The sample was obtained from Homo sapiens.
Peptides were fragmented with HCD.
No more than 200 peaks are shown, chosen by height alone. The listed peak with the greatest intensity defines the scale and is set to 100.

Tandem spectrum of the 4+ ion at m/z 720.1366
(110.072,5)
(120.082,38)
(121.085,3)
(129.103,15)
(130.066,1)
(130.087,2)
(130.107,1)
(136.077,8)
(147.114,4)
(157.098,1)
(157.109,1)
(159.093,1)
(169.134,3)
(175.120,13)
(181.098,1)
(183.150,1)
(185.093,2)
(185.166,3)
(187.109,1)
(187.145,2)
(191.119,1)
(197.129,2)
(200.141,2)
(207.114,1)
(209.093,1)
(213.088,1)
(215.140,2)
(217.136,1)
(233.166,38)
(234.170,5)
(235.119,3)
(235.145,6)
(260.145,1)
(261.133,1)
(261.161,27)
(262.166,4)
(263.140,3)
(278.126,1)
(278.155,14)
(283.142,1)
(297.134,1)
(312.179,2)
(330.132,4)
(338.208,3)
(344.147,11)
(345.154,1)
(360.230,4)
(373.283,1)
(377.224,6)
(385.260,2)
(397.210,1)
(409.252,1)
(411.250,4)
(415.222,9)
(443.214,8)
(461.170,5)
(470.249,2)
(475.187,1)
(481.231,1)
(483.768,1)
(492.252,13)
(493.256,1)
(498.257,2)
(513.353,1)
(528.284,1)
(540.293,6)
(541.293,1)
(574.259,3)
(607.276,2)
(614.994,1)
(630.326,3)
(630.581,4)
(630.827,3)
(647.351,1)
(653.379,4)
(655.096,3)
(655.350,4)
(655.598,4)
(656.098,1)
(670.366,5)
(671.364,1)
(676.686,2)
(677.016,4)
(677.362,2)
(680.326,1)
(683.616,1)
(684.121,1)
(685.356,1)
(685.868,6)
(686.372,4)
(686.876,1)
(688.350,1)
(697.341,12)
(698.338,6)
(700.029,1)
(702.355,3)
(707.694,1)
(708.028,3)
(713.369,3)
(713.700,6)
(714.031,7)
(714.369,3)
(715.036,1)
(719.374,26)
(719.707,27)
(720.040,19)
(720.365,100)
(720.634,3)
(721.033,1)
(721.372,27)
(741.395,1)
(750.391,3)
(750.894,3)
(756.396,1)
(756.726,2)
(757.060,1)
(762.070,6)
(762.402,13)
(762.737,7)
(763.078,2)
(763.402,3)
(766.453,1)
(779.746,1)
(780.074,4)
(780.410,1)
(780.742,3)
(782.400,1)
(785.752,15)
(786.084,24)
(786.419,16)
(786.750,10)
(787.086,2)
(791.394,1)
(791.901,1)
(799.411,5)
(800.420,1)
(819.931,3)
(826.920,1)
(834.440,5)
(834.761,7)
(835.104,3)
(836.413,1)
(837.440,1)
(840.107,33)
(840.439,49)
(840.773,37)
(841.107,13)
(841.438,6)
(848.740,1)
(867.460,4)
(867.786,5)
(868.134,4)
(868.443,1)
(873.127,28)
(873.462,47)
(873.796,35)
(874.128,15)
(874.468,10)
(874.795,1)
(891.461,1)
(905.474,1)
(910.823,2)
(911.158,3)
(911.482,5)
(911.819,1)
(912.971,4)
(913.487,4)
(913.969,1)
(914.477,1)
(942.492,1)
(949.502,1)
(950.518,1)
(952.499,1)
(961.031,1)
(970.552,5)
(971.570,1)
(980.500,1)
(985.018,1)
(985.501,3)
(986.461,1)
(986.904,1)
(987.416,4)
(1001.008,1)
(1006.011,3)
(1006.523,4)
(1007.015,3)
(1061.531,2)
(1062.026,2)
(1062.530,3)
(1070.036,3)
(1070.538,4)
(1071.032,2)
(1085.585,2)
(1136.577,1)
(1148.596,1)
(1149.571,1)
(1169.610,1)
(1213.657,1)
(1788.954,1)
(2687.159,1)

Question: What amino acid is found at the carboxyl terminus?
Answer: Residue: arginine (R).

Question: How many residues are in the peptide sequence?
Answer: The peptide is 22 residues long.

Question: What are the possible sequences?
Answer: FLVYAKQWWREYLQIRPSHNSR (99%)

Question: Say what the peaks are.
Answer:
  110.072 imm(H)
  120.082 imm(F)
  121.085 imm(F) isotope
  136.077 imm(Y)
  157.098 internal PS-CO
  157.109 y1-H2O
  159.093 imm(W)
  175.120 y1
  185.093 internal PS
  200.141 internal AK
  233.166 a2
  234.170 a2 isotope
  235.145 internal VY-CO
  261.161 b2
  262.166 b2 isotope
  263.140 internal VY
  360.230 b3
  483.768 y8 2+
  630.326 y19 4+
  630.581 y19 4+ isotope
  630.827 y19 4+ 2nd isotope
  655.096 y20 4+
  655.350 y20 4+ isotope
  655.598 y20 4+ 2nd isotope
  676.686 y15 3+
  677.016 y15 3+ isotope
  677.362 y11-NH3 2+
  685.868 y11 2+
  686.372 y11 2+ isotope
  686.876 y11 2+ 2nd isotope
  697.341 y6
  741.395 y12-H2O 2+
  750.391 y12 2+
  750.894 y12 2+ isotope
  762.070 y17 3+
  762.402 y17 3+ isotope
  762.737 y17 3+ 2nd isotope
  763.078 y17 3+ 3rd isotope
  785.752 y18 3+
  786.084 y18 3+ isotope
  786.419 y18 3+ 2nd isotope
  786.750 y18 3+ 3rd isotope
  819.931 y13-NH3 2+
  826.920 b12-H2O 2+
  836.413 y7-NH3
  840.107 y19 3+
  840.439 y19 3+ isotope
  840.773 y19 3+ 2nd isotope
  841.107 y19 3+ 3rd isotope
  873.127 y20 3+
  873.462 y20 3+ isotope
  873.796 y20 3+ 2nd isotope
  874.128 y20 3+ 3rd isotope
  910.823 y21 3+
  911.158 y21 3+ isotope
  912.971 y14-NH3 2+
  949.502 y8-NH3
  1006.011 y15-NH3 2+
  1070.036 y16-NH3 2+
  1070.538 y16-NH3 2+ isotope
  1071.032 y16-NH3 2+ 2nd isotope
  1169.610 y18-NH3 2+